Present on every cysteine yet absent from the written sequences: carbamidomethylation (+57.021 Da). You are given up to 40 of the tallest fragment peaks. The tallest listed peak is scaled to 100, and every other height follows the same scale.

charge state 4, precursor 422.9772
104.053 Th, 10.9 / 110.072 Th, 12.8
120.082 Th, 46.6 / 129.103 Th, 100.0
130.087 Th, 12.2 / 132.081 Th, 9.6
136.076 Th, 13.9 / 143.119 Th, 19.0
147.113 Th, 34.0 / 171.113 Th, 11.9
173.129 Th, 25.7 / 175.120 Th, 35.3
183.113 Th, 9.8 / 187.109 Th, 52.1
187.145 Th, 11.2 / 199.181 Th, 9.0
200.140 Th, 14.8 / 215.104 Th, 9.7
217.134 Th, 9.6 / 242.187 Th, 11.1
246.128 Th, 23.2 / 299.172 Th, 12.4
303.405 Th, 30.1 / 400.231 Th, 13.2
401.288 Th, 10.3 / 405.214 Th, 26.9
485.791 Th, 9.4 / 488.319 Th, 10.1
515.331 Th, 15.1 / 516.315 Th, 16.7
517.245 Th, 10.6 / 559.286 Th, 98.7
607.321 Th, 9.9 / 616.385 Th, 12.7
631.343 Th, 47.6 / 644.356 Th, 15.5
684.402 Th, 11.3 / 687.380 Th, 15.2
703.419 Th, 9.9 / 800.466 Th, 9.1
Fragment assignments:
175.120 → y1 +R
559.286 → y5
687.380 → y6 +K
800.466 → y7 +L
485.791 → y9 2+ +GL
517.245 → b4
246.128 → a2
104.053 → imm(M)
What it could be:
#1 CIKDMAGLLKPESAR, good
Modifications: only the fixed ones
Elemental formula: C71H125N21O22S2
Calculated monoisotopic mass: 1687.8749 Da
Mass error: +2.8 ppm
Intensity explained: 25%
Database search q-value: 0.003
Protein's organism: Drosophila melanogaster
Specificity: one end was not made by the enzyme

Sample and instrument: The biological material was derived from Drosophila melanogaster. Protease used: trypsin. Peptide fragmentation: HCD.